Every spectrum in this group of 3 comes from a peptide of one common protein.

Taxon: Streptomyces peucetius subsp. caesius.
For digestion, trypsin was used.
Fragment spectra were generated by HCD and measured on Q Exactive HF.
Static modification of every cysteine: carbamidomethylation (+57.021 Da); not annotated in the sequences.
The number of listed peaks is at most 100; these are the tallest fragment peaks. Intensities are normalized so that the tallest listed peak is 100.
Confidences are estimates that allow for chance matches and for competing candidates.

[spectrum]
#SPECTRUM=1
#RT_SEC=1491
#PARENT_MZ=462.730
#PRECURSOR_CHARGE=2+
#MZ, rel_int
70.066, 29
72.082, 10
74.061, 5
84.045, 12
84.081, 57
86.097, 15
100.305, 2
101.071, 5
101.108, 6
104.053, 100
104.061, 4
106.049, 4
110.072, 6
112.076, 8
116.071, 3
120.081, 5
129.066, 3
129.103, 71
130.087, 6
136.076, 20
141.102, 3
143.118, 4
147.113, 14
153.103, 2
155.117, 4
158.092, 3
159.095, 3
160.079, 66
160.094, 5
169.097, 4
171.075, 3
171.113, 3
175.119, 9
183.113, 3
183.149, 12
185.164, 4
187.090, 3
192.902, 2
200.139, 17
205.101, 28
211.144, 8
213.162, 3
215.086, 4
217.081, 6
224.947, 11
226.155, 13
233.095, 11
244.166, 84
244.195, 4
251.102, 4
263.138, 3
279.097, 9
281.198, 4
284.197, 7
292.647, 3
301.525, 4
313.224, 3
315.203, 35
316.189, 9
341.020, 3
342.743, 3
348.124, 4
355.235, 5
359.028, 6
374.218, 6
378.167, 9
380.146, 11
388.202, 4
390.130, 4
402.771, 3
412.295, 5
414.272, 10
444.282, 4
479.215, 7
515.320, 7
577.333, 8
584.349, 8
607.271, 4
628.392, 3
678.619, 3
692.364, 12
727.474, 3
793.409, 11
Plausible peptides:
1. MTDYVAPK, 99%
What each peak is: [(104.053, "imm(M)"), (244.166, "y2"), (129.103, "y1-H2O"), (84.081, "imm(K-NH3)"), (315.203, "y3"), (70.066, "imm(P)"), (205.101, "a2"), (136.076, "imm(Y)"), (147.113, "y1"), (226.155, "y2-H2O"), (692.364, "y6"), (233.095, "b2"), (793.409, "y7"), (380.146, "int. TDY"), (414.272, "y4"), (72.082, "imm(V)"), (378.167, "int. DYV"), (279.097, "int. DY"), (577.333, "y5"), (479.215, "int. TDYV"), (101.108, "imm(K)"), (130.087, "y1-NH3"), (217.081, "int. TD"), (74.061, "imm(T)"), (348.124, "b3"), (215.086, "b2-H2O"), (388.202, "y7-H2O^2"), (251.102, "int. DY-CO"), (143.118, "int. VA-CO"), (169.097, "int. AP"), (141.102, "int. AP-CO"), (171.113, "int. VA"), (263.138, "int. YV")]

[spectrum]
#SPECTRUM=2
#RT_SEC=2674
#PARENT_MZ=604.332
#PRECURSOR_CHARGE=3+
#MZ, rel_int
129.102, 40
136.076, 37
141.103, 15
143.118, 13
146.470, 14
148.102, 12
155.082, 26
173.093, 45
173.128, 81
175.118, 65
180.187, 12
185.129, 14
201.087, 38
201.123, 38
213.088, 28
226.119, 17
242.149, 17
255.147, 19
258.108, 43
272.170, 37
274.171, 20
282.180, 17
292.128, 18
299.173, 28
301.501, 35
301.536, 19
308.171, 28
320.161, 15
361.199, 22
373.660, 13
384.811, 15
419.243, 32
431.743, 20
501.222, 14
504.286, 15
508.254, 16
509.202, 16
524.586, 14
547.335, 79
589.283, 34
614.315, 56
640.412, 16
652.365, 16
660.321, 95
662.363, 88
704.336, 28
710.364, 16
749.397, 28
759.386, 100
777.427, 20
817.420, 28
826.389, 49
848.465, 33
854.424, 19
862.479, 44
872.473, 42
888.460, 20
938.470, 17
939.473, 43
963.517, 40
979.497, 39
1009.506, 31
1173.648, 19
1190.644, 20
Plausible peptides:
1. AEGLHLQVTSIDKFPR, 99%
What each peak is: [(662.363, "y5"), (547.335, "y4"), (175.118, "y1"), (173.093, "a2"), (862.479, "y7"), (258.108, "b3"), (963.517, "y8"), (201.087, "b2"), (272.170, "y2"), (848.465, "b8"), (419.243, "y3"), (308.171, "int. GLH"), (749.397, "b7"), (1190.644, "y10"), (274.171, "y4^2"), (431.743, "y7^2"), (255.147, "y2-NH3"), (1173.648, "y10-NH3"), (508.254, "b5"), (652.365, "y11^2")]

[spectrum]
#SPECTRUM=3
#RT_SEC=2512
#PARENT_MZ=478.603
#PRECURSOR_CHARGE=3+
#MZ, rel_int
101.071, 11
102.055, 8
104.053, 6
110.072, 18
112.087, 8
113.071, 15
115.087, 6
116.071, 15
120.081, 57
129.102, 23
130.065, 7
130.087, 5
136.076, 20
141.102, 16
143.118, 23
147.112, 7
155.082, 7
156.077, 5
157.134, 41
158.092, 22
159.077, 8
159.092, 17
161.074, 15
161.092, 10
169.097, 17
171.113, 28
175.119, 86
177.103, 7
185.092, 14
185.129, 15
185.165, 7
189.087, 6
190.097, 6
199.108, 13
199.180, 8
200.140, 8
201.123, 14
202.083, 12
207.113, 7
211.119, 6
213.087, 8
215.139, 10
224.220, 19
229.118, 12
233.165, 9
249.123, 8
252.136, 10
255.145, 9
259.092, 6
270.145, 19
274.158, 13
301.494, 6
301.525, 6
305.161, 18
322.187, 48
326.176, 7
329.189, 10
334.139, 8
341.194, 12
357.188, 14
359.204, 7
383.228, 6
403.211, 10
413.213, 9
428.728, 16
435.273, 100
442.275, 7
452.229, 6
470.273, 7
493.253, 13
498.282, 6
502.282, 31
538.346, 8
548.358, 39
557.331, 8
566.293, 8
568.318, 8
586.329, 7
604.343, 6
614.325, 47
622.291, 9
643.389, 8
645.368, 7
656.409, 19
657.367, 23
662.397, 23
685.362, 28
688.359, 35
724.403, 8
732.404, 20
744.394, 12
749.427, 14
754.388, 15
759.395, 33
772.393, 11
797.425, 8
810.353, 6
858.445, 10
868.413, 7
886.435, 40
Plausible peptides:
1. ARELSGASNILFR, 99%
What each peak is: [(435.273, "y3"), (175.119, "y1"), (120.081, "imm(F)"), (322.187, "y2"), (614.325, "b6"), (886.435, "b9"), (548.358, "y4"), (685.362, "b7"), (657.367, "a7"), (662.397, "y5"), (158.092, "y1-NH3"), (732.404, "y6-NH3"), (305.161, "y2-NH3"), (754.388, "b8-H2O"), (749.427, "y6"), (201.123, "int. LS"), (357.188, "b3"), (202.083, "int. SN"), (744.394, "a8"), (772.393, "b8"), (858.445, "a9"), (329.189, "a3"), (102.055, "imm(E)"), (112.087, "imm(R-NH3)"), (159.077, "int. AS"), (470.273, "b4"), (645.368, "y5-NH3"), (586.329, "a6"), (442.275, "a4"), (211.119, "b2-NH3")]

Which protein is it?
2,3,4,5-tetrahydropyridine-2,6-dicarboxylate N-succinyltransferase (dapD, A0ABY6I6J4).

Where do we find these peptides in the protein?
AEGLHLQVTSIDKFPR (147-162), MTDYVAPK (163-170), ARELSGASNILFR (290-302).

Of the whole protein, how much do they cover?
11% of the protein: 37 of 330 residues.